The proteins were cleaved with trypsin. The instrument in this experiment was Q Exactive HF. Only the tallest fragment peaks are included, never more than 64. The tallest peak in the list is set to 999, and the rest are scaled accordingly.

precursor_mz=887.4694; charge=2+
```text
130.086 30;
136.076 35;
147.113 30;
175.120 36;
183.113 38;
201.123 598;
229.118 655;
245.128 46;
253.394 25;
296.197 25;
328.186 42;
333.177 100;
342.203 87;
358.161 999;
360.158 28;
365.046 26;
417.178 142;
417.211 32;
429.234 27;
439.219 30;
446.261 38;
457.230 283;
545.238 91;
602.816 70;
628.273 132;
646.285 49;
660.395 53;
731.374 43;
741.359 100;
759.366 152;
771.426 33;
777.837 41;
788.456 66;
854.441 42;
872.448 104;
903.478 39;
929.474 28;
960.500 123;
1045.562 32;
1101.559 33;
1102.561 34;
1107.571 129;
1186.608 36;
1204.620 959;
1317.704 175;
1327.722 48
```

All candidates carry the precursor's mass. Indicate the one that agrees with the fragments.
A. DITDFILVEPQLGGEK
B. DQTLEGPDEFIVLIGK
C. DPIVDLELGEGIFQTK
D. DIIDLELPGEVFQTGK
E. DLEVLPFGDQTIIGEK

The peptide is DLEVLPFGDQTIIGEK (E). Matched b and y ions by option: 3 for A, 1 for B, 1 for C, 7 for D and 14 for E.

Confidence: secure
Fragment matches: 130.09 y1-NH3 | 147.11 y1 | 201.12 a2 | 229.12 b2 | 245.13 PF internal | 333.18 y3 | 342.20 LEV internal | 358.16 b3 | 417.18 PFGD internal | 429.23 y4-NH3 | 439.22 b4-H2O | 446.26 y4 | 457.23 b4 | 545.24 PFGDQ internal | 602.82 y11^2 | 646.29 PFGDQT internal | 660.40 y6 | 771.43 y7-NH3 | 788.46 y7 | 903.48 y8 | 960.50 y9 | 1107.57 y10 | 1186.61 y11-H2O | 1204.62 y11 | 1317.70 y12